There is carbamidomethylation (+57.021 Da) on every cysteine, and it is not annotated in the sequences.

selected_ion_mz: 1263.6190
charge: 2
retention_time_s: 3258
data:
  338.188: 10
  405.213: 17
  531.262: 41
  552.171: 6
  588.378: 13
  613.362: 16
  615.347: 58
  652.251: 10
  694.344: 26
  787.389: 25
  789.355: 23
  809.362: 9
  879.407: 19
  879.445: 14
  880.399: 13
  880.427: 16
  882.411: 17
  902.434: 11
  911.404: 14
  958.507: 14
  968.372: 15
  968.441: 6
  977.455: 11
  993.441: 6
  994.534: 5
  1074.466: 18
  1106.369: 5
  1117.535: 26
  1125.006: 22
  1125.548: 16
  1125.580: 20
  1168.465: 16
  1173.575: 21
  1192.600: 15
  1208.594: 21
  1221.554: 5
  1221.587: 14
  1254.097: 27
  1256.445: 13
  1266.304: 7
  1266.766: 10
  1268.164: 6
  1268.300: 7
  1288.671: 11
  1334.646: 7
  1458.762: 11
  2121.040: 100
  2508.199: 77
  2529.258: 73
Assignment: IYQPIGDN[Deamidated]GDFISLIANYNQNR - likely, 80%
Precursor neutral mass: 2525.223 Da
Interpreted peaks: 405.213 b3, 531.262 y4, 615.347 b5, 787.389 b7, 879.407 y7, 902.434 b8, 1074.466 b10, 1125.548 y20^2, 1192.600 y10, 1221.554 b11, 1288.671 y11-NH3, 1334.646 b12

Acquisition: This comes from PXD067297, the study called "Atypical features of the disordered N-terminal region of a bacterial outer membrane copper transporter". Derived from Caulobacter vibrioides NA1000. Digestion was done with trypsin. Instrument of acquisition: timsTOF Pro.